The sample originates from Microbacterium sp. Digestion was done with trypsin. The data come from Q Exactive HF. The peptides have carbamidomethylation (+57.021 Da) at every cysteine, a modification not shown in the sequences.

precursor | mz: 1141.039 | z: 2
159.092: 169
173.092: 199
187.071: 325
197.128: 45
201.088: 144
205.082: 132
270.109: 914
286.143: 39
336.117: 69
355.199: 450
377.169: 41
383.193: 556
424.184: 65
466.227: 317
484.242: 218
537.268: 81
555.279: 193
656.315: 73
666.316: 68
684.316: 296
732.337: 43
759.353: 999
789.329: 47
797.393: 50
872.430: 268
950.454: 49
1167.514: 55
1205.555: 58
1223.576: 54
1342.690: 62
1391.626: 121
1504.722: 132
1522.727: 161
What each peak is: 205.082 is y2, 377.169 is y4, 759.353 is y8, 872.430 is y9, 950.454 is b9, 1223.576 is b12, 1522.727 is b14, 187.071 is y2-18, 1205.555 is b12-18, 1391.626 is b13-18, 1504.722 is b14-18, 270.109 is internal PGD, 383.193 is internal LPGD, 484.242 is internal PGDIT, 555.279 is internal PGDITA, 159.092 is immonium W
Top hit: LYGPTEAAFDGTWLPGDITAEG
Certainty: 90%
Chemical formula: C104H149N23O35; Calculated mass: 2280.0586 Da; Explained intensity: 68%; Cleavages seen: 6 of 21; Neutral mass: 2280.063 Da; Residues the ladder does not order: L1-F9, D10-T12, P15-I18, T19-A20, E21-G22